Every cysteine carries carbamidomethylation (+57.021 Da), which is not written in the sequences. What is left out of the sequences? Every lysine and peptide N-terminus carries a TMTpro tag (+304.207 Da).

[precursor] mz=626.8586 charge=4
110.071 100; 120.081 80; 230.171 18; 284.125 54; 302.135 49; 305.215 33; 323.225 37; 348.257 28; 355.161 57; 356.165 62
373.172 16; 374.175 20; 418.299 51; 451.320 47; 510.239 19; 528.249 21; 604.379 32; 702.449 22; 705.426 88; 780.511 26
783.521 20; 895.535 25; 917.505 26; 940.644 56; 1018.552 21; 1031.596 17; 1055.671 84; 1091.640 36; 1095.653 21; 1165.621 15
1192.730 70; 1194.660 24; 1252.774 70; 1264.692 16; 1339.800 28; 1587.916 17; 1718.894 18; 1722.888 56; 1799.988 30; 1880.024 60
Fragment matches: y1 +K = 451.320, y3 +GK = 940.644, y4 +N(+0.98) = 1055.671, y5 +H = 1192.730, y6 +F = 1339.800, y8 +TF = 1587.916, y10 +PD = 1799.988, b1 +I = 418.299, b2 +W = 604.379, b3 +T = 705.426, b5 +PD = 917.505, b6 +T = 1018.552, b7 +F = 1165.621, Imm-H = 110.071, Imm-F = 120.081, intact tag = 305.215
First choice: IWTPDTFFHN(+0.98)GKK (0.99)
Formula: C100[13C]21H181N21[15N]6O29; Intensity explained: 50%; Bonds covered: 10 of 12

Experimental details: Organism(s): Rattus norvegicus. Conditions of this sample: material: hippocampus; time: aged (70 weeks old at start); tmt mix: ethanol gavage and water gavage rats; fraction: 5. Proteolysis: trypsin. Mass spectrometer used: Q Exactive HF.